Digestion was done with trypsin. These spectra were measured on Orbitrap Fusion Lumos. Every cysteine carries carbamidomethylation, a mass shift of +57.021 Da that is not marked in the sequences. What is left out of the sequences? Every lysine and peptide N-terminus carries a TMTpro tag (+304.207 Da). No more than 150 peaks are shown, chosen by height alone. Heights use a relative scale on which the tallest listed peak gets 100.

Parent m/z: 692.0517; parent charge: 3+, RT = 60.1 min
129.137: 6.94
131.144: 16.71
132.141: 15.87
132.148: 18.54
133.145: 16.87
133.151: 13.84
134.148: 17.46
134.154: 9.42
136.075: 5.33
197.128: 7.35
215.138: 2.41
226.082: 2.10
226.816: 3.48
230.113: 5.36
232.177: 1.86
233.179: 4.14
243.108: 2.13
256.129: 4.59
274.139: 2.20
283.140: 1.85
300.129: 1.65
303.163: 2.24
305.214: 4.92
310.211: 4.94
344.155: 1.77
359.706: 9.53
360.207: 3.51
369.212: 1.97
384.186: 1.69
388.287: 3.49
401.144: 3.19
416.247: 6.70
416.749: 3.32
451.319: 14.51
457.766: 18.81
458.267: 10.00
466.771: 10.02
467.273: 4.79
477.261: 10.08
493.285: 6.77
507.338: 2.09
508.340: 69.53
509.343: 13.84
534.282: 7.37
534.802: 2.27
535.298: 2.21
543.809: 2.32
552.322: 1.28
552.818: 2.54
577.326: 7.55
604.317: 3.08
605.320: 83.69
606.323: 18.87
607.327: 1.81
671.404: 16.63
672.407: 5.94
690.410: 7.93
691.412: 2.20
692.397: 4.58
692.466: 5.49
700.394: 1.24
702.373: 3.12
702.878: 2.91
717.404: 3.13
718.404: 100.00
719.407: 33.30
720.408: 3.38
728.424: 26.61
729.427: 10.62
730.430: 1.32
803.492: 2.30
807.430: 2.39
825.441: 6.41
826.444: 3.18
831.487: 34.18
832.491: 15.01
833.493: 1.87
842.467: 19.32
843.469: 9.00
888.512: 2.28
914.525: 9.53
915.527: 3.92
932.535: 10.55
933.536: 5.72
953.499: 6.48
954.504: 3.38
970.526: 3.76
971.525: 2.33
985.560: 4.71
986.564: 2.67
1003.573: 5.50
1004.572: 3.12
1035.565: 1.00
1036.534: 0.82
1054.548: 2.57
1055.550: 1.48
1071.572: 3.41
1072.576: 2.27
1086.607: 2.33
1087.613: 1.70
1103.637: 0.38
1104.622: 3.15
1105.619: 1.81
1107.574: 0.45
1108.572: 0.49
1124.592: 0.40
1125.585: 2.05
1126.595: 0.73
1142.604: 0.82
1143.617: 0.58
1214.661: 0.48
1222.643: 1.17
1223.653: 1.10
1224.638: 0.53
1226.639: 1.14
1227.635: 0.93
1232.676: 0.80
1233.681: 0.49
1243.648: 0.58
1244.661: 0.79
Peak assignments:
129.137: tag reporter
131.144: tag reporter
132.141: tag reporter
132.148: tag reporter
133.145: tag reporter
133.151: tag reporter
134.148: tag reporter
134.154: tag reporter
136.075: imm(Y)
197.128: internal-LT-H2O
215.138: internal-LT
230.113: internal-TQ
243.108: internal-QN
256.129: internal-TAT-H2O
274.139: internal-TAT
300.129: internal-QNG
305.214: whole tag
344.155: internal-TQN
451.319: y1
477.261: b2
508.340: y2
509.343: y2 M+1
534.282: b3
577.326: a4
605.320: b4
606.323: b4 M+1
607.327: b4 M+2
671.404: y3
672.407: y3 M+1
690.410: a5
691.412: a5 M+1
700.394: b5-H2O
718.404: b5
719.407: b5 M+1
720.408: b5 M+2
728.424: y4
729.427: y4 M+1
730.430: y4 M+2
803.492: a6
825.441: y5-NH3
826.444: y5-NH3 M+1
831.487: b6
832.491: b6 M+1
833.493: b6 M+2
842.467: y5
843.469: y5 M+1
914.525: b7-H2O
915.527: b7-H2O M+1
932.535: b7
933.536: b7 M+1
953.499: y6-NH3
954.504: y6-NH3 M+1
970.526: y6
971.525: y6 M+1
985.560: b8-H2O
986.564: b8-H2O M+1
1003.573: b8
1004.572: b8 M+1
1054.548: y7-NH3
1055.550: y7-NH3 M+1
1071.572: y7
1072.576: y7 M+1
1086.607: b9-H2O
1087.613: b9-H2O M+1
1104.622: b9
1105.619: b9 M+1
1124.592: y8-H2O
1125.585: y8-NH3
1126.595: y8-NH3 M+1
1142.604: y8
1214.661: b10-H2O
1226.639: y9-NH3
1227.635: y9-NH3 M+1
1232.676: b10
1233.681: b10 M+1
1243.648: y9
1244.661: y9 M+1
Shortlist:
* GDGAILTATQNGYGK (99%)
Modifications: only the fixed ones | Chemical formula: C78[13C]14H150N20[15N]4O29 | Error: -0.9 ppm | Intensity explained: 84% | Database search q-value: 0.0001 | Order not fixed by the main ion series: G1-D2